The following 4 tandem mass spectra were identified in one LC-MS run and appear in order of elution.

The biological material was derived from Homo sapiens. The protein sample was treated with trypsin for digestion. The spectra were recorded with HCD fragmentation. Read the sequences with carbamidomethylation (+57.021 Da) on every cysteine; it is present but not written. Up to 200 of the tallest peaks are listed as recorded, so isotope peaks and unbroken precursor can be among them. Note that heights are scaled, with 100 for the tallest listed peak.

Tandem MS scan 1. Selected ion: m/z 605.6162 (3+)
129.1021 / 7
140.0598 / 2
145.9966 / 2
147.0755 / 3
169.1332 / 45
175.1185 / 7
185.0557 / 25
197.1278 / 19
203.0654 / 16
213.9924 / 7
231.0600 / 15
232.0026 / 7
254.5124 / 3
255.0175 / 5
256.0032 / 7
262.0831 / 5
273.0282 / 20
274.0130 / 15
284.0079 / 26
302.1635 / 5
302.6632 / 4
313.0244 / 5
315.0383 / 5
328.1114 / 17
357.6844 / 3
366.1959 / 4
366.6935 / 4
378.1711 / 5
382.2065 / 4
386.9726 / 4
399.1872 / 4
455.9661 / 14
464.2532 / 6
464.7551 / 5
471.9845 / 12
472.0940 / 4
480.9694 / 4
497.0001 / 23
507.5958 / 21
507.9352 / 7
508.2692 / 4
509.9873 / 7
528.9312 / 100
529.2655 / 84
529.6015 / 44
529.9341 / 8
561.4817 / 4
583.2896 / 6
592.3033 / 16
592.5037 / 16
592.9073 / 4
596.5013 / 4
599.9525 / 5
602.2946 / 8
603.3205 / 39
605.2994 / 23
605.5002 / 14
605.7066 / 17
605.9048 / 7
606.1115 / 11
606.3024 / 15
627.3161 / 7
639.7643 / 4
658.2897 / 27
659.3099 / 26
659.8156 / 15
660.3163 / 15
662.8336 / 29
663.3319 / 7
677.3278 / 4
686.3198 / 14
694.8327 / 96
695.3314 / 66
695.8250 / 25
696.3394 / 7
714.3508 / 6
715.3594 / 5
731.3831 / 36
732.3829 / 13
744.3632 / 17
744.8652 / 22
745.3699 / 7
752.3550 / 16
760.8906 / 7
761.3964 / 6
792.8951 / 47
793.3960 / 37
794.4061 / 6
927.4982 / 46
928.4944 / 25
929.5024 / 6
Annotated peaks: y1 175.1185, y5 603.3205, y5(2+) 302.1635, y6 731.3831, y6(2+) 366.1959, y8 927.4982, y8(2+) 464.2532, y10(2+) 602.2946, y11(2+) 659.3099, y12(2+) 694.8327, y13(2+) 744.3632, y14(2+) 792.8951, y14(3+) 528.9312, b2 231.0600, b3 328.1114, y6-NH3 714.3508, y6-NH3(2+) 357.6844, y11-CH4SO(2+) 627.3161, y12-CH4SO(2+) 662.8336, y12-NH3(2+) 686.3198, y14-CH4SO(2+) 760.8906, a2 203.0654, parent-NH3(3+) 599.9525, int(PV-CO) 169.1332, int(PV) 197.1278, int(NM(+15.99)) 262.0831, int(PVAN) 382.2065, int(PVANM(+15.99)E) 658.2897, y5(2+) isotope 302.6632, y8(2+) isotope 464.7551, y14(3+) isotope 529.2655, y14(3+) 2nd isotope 529.6015, y14(3+) 3rd isotope 529.9341, y11(2+) isotope 659.8156, y11(2+) 2nd isotope 660.3163, y12-CH4SO(2+) isotope 663.3319, y12(2+) isotope 695.3314, y6-NH3 isotope 715.3594, y6 isotope 732.3829, y13(2+) isotope 744.8652, y13(2+) 2nd isotope 745.3699, y14-CH4SO(2+) isotope 761.3964, y14(2+) isotope 793.3960, y8 isotope 928.4944, y8 2nd isotope 929.5024
Candidate peptides:
- DDPVANM(+15.99)EPVQGENKR [0.99]
Monoisotopic mass: 1813.8265 Da
Error: +0.2 ppm
Species: Homo sapiens
Stretches of unproven order: M7-E8, P9-V10, G12-K15

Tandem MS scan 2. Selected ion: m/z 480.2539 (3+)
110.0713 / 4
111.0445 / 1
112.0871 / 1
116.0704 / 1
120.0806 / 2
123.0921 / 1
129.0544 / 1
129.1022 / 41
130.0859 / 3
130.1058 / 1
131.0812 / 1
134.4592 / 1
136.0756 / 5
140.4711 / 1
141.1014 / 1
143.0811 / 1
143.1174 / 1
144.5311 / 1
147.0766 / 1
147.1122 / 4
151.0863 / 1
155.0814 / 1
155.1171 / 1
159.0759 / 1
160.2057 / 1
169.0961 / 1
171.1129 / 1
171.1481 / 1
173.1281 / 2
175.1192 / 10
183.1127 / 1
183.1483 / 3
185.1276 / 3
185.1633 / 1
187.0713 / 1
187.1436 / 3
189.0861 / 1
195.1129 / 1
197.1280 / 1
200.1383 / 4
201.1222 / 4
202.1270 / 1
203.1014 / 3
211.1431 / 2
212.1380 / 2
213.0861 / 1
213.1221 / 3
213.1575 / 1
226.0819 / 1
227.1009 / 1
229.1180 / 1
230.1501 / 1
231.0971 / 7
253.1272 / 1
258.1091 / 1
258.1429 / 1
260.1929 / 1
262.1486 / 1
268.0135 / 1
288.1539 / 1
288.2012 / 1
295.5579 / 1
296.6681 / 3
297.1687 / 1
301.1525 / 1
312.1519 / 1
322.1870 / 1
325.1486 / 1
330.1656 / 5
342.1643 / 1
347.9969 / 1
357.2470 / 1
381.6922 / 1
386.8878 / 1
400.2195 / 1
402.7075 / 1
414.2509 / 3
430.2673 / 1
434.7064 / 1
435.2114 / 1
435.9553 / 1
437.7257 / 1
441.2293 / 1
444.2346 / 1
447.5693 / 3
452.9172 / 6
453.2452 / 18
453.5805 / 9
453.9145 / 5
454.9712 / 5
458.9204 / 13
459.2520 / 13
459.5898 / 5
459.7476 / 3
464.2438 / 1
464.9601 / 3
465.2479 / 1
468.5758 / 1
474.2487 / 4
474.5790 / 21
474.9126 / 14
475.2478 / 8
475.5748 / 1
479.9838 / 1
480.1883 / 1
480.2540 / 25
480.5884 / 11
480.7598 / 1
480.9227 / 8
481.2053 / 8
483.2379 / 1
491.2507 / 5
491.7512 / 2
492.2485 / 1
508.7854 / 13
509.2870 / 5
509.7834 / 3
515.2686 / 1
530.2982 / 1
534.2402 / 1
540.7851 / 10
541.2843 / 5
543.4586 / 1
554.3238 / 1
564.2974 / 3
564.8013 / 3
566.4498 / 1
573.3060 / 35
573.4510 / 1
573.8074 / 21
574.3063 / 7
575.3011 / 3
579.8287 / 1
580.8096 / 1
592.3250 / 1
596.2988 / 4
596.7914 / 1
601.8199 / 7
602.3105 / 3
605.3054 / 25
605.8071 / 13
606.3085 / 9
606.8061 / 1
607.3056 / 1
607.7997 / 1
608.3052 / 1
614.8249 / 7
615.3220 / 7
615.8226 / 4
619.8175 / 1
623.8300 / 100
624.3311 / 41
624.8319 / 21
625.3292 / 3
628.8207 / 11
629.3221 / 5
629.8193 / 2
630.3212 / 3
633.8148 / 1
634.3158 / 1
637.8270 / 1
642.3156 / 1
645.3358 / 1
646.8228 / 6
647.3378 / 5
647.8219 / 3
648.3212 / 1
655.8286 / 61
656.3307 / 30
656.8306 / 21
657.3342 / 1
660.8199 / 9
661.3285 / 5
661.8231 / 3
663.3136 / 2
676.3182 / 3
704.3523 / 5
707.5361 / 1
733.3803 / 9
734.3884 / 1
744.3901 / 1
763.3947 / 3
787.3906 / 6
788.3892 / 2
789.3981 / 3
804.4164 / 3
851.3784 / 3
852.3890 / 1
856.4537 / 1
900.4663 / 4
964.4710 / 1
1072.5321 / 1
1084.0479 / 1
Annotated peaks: y1 175.1192, y4 592.3250, y4(2+) 296.6681, y6(2+) 434.7064, y7(2+) 491.2507, y8(2+) 540.7851, y9(2+) 605.3054, y10(2+) 655.8286, b2 230.1501, y4-NH3 575.3011, y4-NH3(2+) 288.1539, y5-NH3 704.3523, y6-NH3 851.3784, y6-CH4SO(2+) 402.7075, y7-NH3 964.4710, y7-CH4SO(2+) 459.2520, y8-CH4SO(2+) 508.7854, y9-CH4SO(2+) 573.3060, y9-H2O(2+) 596.2988, y9-NH3(2+) 596.7914, y10-CH4SO(2+) 623.8300, y10-H2O(2+) 646.8228, b2-H2O 212.1380, b2-NH3 213.1221, b3-NH3 342.1643, b4-NH3 441.2293, b5-NH3 554.3238, parent-CH4SO(3+) 458.9204, parent-H2O(3+) 474.2487, parent-NH3(3+) 474.5790, parent(3+) 480.2540, int(TEV) 330.1656, R-NH3 immonium 112.0871, F immonium 120.0806, y4(2+) isotope 297.1687, y6(2+) isotope 435.2114, parent-NH3(3+) isotope 474.9126, parent-NH3(3+) 2nd isotope 475.2478, parent(3+) isotope 480.5884, parent(3+) 2nd isotope 480.9227, y7(2+) isotope 491.7512, y7(2+) 2nd isotope 492.2485, y8-CH4SO(2+) isotope 509.2870, y8(2+) isotope 541.2843, y9-CH4SO(2+) isotope 573.8074, y9-CH4SO(2+) 2nd isotope 574.3063, y9(2+) isotope 605.8071, y9(2+) 2nd isotope 606.3085, y9(2+) 3rd isotope 606.8061, y10-CH4SO(2+) isotope 624.3311, y10-CH4SO(2+) 2nd isotope 624.8319, y10-CH4SO(2+) 3rd isotope 625.3292, y10(2+) isotope 656.3307, y10(2+) 2nd isotope 656.8306, y10(2+) 3rd isotope 657.3342, y6-NH3 isotope 852.3890
Candidate peptides:
- KTEVLM(+15.99)ENFRR [0.99]
Monoisotopic mass: 1437.7398 Da
Error: +0.0 ppm
Species: Homo sapiens
Stretches of unproven order: M6-E7, N8-R10

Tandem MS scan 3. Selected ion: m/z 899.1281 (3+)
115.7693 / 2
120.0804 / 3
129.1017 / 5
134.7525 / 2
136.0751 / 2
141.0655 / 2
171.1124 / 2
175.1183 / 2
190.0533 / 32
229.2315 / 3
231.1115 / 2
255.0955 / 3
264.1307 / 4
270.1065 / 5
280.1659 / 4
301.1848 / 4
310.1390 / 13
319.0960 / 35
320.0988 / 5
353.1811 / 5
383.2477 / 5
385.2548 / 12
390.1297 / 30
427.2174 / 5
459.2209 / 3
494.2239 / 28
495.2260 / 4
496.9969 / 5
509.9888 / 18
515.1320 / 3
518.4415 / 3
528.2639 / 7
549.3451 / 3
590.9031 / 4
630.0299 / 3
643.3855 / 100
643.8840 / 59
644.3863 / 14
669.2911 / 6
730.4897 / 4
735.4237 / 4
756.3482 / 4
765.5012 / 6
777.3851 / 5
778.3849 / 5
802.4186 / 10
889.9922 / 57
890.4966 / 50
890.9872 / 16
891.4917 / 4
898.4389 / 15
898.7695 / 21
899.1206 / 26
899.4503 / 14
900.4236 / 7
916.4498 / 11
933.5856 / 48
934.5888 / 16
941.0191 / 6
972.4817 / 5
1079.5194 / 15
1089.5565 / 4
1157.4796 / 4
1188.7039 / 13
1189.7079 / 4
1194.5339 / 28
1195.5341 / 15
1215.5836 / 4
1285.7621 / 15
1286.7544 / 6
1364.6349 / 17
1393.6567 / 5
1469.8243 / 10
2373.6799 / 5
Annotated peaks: y1 175.1183, y3 385.2548, y7 765.5012, y7(2+) 383.2477, y9 933.5856, y12 1188.7039, y13 1285.7621, y13(2+) 643.3855, y15 1469.8243, y15(2+) 735.4237, y18(2+) 889.9922, b1 190.0533, b2 319.0960, b3 390.1297, b2-CH4SO 255.0955, b6-H2O 669.2911, parent(3+) 899.1206, int(PPD) 310.1390, int(PPSA) 353.1811, int(PTVE) 427.2174, int(PPDPS) 494.2239, int(PTVET) 528.2639, b2 isotope 320.0988, int(PPDPS) isotope 495.2260, y13(2+) isotope 643.8840, y13(2+) 2nd isotope 644.3863, y18(2+) isotope 890.4966, parent(3+) isotope 899.4503, y9 isotope 934.5888, y12 isotope 1189.7079, y13 isotope 1286.7544
Candidate peptides:
- (+42.01)-M(+15.99)EAPTVETPPDPSPPSAPAPALVPLR [0.90]
Monoisotopic mass: 2694.3575 Da
Error: +1.9 ppm
Species: Homo sapiens
Stretches of unproven order: P4-T8, P9-D11, P12-S13, P15-A17, P18-A19, P20-V23, P24-L25

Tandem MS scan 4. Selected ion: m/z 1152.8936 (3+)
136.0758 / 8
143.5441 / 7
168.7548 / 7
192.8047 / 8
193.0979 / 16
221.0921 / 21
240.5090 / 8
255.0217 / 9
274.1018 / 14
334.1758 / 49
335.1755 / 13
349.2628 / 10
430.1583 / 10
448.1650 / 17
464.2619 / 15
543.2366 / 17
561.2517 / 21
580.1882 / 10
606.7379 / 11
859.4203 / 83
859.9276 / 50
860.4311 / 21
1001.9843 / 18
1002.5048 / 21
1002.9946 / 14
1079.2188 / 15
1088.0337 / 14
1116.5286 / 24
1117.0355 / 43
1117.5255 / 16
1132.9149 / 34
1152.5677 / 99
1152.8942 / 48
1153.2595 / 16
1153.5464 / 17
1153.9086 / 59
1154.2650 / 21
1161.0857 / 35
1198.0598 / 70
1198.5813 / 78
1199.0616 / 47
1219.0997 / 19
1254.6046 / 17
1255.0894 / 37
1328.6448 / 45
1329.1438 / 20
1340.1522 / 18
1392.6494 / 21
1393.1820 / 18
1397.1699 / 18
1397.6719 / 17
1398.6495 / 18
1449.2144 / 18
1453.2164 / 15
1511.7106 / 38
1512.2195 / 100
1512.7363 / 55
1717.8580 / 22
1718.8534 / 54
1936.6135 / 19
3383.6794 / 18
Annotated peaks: y15 1717.8580, y15(2+) 859.4203, y18(2+) 1001.9843, y20(2+) 1088.0337, y21(2+) 1116.5286, y22(2+) 1198.0598, y23(2+) 1254.6046, b5 448.1650, b6 561.2517, b15 1511.7106, b5-H2O 430.1583, b6-H2O 543.2366, parent(3+) 1152.8942, int(TGD) 274.1018, int(IYG) 334.1758, Y immonium 136.0758, int(IYG) isotope 335.1755, y15(2+) isotope 859.9276, y15(2+) 2nd isotope 860.4311, y21(2+) isotope 1117.0355
Candidate peptides:
- SSTGDIIQFIYGGDGLDPAAMEGKDEPLEFKR [0.90]
Monoisotopic mass: 3455.6555 Da
Error: +1.0 ppm
Species: Homo sapiens
Stretches of unproven order: S1-D5, I7-F9, G13-D14, L16-D17, P18-R32